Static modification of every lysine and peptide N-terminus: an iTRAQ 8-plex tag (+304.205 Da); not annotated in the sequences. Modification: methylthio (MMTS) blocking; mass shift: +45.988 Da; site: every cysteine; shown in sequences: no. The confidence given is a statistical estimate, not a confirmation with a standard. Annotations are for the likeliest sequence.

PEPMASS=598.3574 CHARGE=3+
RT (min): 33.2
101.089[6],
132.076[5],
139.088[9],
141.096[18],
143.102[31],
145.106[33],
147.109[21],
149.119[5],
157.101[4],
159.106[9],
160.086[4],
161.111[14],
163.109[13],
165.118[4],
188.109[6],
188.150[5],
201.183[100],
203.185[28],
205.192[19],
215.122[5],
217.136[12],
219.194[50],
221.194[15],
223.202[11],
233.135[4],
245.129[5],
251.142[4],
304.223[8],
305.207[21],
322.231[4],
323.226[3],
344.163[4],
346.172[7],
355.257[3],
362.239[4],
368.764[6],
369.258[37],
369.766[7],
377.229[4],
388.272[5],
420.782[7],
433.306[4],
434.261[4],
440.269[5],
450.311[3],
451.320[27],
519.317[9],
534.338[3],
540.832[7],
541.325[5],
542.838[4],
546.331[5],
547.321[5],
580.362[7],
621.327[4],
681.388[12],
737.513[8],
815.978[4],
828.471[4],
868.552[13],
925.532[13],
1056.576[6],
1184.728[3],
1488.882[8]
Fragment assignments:
- 451.320: y1
- 580.362: y2
- 828.471: y4
- 925.532: y5
- 1056.576: y6
- 737.513: b1
- 369.258: b1++
- 868.552: b2
- 433.306: y1-H2O
Peptide: KMPFTEK
Match probability: 0.90
Modifications: only the fixed ones
Share of listed intensity explained: 17%
Cleavages seen: 5 of 6
Protein: X-ray repair cross-complementing protein 6 (XRCC6, P12956)
Location: 445-451
Measured neutral mass: 1792.050 Da
Stretches of unproven order: F4-T5

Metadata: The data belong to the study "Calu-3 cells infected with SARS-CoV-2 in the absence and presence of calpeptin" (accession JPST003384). Source organism: Homo sapiens. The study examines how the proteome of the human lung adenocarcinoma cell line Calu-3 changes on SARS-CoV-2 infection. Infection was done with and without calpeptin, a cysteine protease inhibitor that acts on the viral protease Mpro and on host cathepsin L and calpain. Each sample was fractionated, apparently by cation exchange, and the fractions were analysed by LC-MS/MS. Conditions of this sample: strain: Calu-3; material: cells. Enzyme used for proteolysis: trypsin. Spectrometer: TripleTOF 5600.